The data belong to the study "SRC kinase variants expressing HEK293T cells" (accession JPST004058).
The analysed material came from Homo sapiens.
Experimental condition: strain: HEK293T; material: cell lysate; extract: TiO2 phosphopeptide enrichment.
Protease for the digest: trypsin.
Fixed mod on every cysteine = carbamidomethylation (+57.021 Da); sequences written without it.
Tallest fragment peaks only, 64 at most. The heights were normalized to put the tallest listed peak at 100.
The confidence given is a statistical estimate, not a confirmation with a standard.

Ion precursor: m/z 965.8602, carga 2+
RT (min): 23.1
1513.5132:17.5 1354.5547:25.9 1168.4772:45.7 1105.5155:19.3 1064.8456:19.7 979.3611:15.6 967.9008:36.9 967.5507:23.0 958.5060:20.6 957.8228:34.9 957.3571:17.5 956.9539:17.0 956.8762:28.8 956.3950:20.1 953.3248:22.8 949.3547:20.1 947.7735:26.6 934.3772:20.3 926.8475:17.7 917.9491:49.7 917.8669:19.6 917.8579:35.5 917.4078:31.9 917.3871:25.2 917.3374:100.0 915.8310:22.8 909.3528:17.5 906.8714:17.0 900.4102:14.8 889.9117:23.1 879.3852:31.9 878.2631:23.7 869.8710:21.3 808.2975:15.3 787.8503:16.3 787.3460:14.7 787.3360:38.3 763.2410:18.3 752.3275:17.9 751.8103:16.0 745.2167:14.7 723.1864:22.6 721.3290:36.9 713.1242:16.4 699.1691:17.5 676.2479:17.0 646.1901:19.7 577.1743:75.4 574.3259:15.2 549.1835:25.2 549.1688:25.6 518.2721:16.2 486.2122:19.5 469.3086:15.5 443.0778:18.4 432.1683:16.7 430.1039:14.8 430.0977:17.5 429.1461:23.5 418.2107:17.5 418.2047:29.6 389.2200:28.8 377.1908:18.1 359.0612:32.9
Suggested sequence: Y[Phospho]DAFGEDSSSAM[Oxidation]GVENR, 99%
Modified residues: phosphorylation on Y1 and oxidation on M12
Elemental formula: C75H112N21O35PS
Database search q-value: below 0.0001
Stretches of unproven order: Y1-D2, G5-E6, S10-A11, M12-V14, E15-R17
Marked peaks:
1513.5132:17.5 [b_14] 1354.5547:25.9 [y_13] 1168.4772:45.7 [y_11] 1105.5155:19.3 [unassigned] 1064.8456:19.7 [unassigned] 979.3611:15.6 [unassigned] 967.9008:36.9 [unassigned] 967.5507:23.0 [unassigned] 958.5060:20.6 [unassigned] 957.8228:34.9 [unassigned] 957.3571:17.5 [precursor-17^2] 956.9539:17.0 [unassigned] 956.8762:28.8 [unassigned] 956.3950:20.1 [unassigned] 953.3248:22.8 [unassigned] 949.3547:20.1 [unassigned] 947.7735:26.6 [unassigned] 934.3772:20.3 [unassigned] 926.8475:17.7 [unassigned] 917.9491:49.7 [unassigned] 917.8669:19.6 [unassigned] 917.8579:35.5 [unassigned] 917.4078:31.9 [unassigned] 917.3871:25.2 [unassigned] 917.3374:100.0 [unassigned] 915.8310:22.8 [unassigned] 909.3528:17.5 [unassigned] 906.8714:17.0 [unassigned] 900.4102:14.8 [unassigned] 889.9117:23.1 [unassigned] 879.3852:31.9 [y_8] 878.2631:23.7 [b_7] 869.8710:21.3 [unassigned] 808.2975:15.3 [unassigned] 787.8503:16.3 [unassigned] 787.3460:14.7 [unassigned] 787.3360:38.3 [unassigned] 763.2410:18.3 [b_6] 752.3275:17.9 [unassigned] 751.8103:16.0 [unassigned] 745.2167:14.7 [b_6-18] 723.1864:22.6 [unassigned] 721.3290:36.9 [y_6] 713.1242:16.4 [unassigned] 699.1691:17.5 [unassigned] 676.2479:17.0 [unassigned] 646.1901:19.7 [unassigned] 577.1743:75.4 [b_4] 574.3259:15.2 [unassigned] 549.1835:25.2 [unassigned] 549.1688:25.6 [unassigned] 518.2721:16.2 [unassigned] 486.2122:19.5 [unassigned] 469.3086:15.5 [unassigned] 443.0778:18.4 [unassigned] 432.1683:16.7 [unassigned] 430.1039:14.8 [b_3] 430.0977:17.5 [unassigned] 429.1461:23.5 [unassigned] 418.2107:17.5 [unassigned] 418.2047:29.6 [y_3] 389.2200:28.8 [unassigned] 377.1908:18.1 [unassigned] 359.0612:32.9 [b_2]